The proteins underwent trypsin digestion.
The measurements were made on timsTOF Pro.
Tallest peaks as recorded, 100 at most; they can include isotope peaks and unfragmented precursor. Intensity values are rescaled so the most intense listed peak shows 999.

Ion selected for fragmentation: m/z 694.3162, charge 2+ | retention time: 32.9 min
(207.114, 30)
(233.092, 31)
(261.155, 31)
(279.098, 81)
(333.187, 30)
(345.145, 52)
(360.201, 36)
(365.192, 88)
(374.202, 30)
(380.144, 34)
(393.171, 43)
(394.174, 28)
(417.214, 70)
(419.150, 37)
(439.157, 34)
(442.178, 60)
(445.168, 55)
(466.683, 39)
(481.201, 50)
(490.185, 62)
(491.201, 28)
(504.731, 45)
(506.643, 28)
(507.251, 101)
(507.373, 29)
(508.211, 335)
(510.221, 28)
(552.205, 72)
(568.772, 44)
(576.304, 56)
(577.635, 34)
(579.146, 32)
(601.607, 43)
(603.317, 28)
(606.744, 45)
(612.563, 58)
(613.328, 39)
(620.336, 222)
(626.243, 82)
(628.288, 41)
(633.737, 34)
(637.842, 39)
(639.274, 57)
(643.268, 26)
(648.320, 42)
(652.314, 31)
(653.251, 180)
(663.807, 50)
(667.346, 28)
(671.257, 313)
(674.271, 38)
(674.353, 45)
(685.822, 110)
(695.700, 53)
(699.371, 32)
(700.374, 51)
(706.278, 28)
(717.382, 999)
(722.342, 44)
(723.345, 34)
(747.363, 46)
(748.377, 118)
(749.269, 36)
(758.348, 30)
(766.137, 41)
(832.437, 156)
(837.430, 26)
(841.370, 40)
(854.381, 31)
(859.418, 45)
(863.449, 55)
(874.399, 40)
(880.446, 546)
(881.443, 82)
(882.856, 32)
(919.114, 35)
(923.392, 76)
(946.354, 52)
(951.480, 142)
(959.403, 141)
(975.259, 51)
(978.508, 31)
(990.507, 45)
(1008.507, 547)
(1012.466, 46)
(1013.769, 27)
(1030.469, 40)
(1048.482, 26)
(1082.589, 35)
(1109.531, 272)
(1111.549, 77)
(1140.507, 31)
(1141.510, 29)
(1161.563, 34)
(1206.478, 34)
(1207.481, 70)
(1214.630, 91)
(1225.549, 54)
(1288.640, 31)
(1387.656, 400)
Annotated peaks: y3+ +GTR = 333.187 | y5+ +SS = 507.251 | y6+ +I = 620.336 | y7+ +P = 717.382 | y8+ +Y = 880.446 | y9+ +A = 951.480 | y10+ +G = 1008.507 | b2+ +YD = 279.098 | b3+ +T = 380.144 | b5+ +GA = 508.211 | b6+ +Y = 671.257 | y6-NH3+ = 603.317 | y7-H2O+ = 699.371 | y7-NH3+ = 700.374 | y10-H2O+ = 990.507 | b4-H2O+ = 419.150 | b5-H2O+ = 490.185 | b6-H2O+ = 653.251 | a6+ = 643.268 | p-NH3++ = 685.822 | y8+ M+1 = 881.443
First choice: YDTGAYPISSGTR - 90%
Modifications: none; Molecular formula: C60H90N16O22; Theoretical neutral mass: 1386.6416 Da; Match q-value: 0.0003